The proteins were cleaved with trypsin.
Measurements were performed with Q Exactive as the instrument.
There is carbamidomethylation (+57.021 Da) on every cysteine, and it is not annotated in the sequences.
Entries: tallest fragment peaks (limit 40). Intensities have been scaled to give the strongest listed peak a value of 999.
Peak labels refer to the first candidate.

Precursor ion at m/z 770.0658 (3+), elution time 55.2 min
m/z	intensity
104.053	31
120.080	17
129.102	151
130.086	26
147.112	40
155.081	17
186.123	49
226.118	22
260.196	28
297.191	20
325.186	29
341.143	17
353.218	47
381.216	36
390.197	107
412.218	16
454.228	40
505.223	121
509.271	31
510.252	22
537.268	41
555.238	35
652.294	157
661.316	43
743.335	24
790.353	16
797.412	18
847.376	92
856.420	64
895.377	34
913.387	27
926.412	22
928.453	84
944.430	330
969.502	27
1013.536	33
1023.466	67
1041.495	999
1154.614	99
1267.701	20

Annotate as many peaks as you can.
147.112: y1 +K, 390.197: y4 +GGE, 505.223: y5 +N(deam), 661.316: y7 +GV, 790.353: y8 +E, 847.376: y9 +G, 944.430: y10 +P, 186.123: b2 +GK, 797.412: b9, 928.453: b10 +M, 1154.614: b12 +LI, 1267.701: b13 +L, 129.102: y1-H2O, 130.086: y1-NH3, 926.412: y10-H2O, 1023.466: y11-H2O, 155.081: int(PG), 226.118: int(PAG), 297.191: int(KPA), 325.186: int(PAGV), 341.143: int(PGEG), 454.228: int(PAGVE), 537.268: int(PPGEGV), 555.238: int(PGEGVN(deam)), 104.053: immonium M

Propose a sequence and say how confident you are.
  GKPAGVETGMLILPPGEGVN(deam)GGEK	0.99